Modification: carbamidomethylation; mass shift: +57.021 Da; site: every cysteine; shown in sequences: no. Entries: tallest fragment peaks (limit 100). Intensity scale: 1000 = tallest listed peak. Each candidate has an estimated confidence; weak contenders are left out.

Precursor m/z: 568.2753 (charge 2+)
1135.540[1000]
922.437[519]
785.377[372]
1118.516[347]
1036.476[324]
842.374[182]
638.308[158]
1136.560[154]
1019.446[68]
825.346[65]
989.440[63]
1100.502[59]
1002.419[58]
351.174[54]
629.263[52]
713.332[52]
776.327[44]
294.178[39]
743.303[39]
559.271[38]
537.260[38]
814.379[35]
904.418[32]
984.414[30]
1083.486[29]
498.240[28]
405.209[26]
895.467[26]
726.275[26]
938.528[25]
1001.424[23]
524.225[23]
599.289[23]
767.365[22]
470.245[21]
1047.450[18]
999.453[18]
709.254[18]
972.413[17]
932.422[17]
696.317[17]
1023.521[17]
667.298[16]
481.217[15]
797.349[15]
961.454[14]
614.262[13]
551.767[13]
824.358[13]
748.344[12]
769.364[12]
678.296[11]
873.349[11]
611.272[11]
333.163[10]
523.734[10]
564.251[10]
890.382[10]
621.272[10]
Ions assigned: y2 +FK = 294.178 | y4 +NE = 537.260 | y5 +T = 638.308 | y6 +F = 785.377 | y7 +H = 922.437 | y8 +N = 1036.476 | b3 +VNH = 351.174 | b4 +F = 498.240 | b5 +T = 599.289 | b6 +N = 713.332 | b7 +E = 842.374 | b8 +F = 989.440 | y3-18 = 405.209 | y6-18 = 767.365 | y7-18 = 904.418 | y8-17 = 1019.446 | b3-18 = 333.163 | b4-17 = 481.217 | b7-18 = 824.358 | b7-17 = 825.346 | b8-17 = 972.413 | a4 = 470.245 | a7 = 814.379 | precursor-18^2 = 559.271 | precursor = 1135.540
Interpretation: VNHFTNEFK - 99%
Mods: none; Molecular formula: C52H74N14O15; Calculated mass: 1134.5458 Da; Precursor error: -8.6 ppm; Explained intensity: 73%; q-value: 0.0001; Protein's organism: Periconia digitata; Measured neutral mass: 1134.536 Da; Peptide ends: one end was not made by the enzyme; Order not fixed by the main ion series: none

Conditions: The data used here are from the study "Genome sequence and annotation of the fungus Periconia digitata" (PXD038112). The sample under study is from Periconia digitata. Experimental condition: strain: Y3 (CNCM I-4278); material: mycelium. Proteins were cut into peptides with trypsin. Spectrometer: timsTOF Pro.